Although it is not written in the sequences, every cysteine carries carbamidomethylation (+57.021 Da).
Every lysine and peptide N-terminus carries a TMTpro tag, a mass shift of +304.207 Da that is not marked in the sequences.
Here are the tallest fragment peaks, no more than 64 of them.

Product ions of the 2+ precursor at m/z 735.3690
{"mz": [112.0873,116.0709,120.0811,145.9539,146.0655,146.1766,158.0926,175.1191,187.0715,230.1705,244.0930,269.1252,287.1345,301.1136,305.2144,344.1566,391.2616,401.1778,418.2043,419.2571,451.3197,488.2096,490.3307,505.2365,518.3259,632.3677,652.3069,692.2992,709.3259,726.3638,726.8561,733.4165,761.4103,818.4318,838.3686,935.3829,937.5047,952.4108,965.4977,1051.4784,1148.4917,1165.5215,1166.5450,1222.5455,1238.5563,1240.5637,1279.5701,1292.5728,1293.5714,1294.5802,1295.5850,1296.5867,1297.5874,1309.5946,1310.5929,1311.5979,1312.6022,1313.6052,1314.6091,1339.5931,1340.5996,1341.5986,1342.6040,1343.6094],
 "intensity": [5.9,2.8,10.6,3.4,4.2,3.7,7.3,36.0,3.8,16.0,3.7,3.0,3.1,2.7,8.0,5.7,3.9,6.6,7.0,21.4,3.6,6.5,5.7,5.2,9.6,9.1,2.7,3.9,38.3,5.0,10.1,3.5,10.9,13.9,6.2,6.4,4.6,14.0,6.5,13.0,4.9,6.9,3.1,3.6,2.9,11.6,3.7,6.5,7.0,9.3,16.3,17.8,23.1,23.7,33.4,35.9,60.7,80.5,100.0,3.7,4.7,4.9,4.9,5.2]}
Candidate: NVNEGFSGGER
Confidence in the match: 99%
Other possibilities: n/a
Chemical formula: C55[13C]7H97N17[15N]2O22
Calculated mass: 1468.7231 Da
Precursor error: +0.2 ppm
Share of listed intensity explained: 37%
Backbone bonds with an ion: 8 of 10
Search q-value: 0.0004
Observed mass: 1468.723 Da
Order taken from the database: G8-E10
Matched peaks:
175.1191: y1
418.2043: y4
505.2365: y5
652.3069: y6
709.3259: y7
838.3686: y8
952.4108: y9
1051.4784: y10
419.2571: b1
518.3259: b2
632.3677: b3
761.4103: b4
818.4318: b5
965.4977: b6
158.0926: y1-NH3
287.1345: y2-NH3
344.1566: y3-NH3
401.1778: y4-NH3
488.2096: y5-NH3
692.2992: y7-NH3
935.3829: y9-NH3
391.2616: a1
490.3307: a2
733.4165: a4
937.5047: a6
726.3638: p-H2O^2
726.8561: p-NH3^2
244.0930: int(GGE)
301.1136: int(NEG)
112.0873: R-NH3 immonium
120.0811: F immonium
305.2144: tag ion

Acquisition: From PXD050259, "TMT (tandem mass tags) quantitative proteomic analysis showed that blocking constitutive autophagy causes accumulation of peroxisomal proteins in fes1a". The analysed material came from Arabidopsis thaliana. Experimental condition: material: seedlings; medium: MS solid medium. The protease used was trypsin. Data were collected with HCD fragmentation on Q Exactive HF.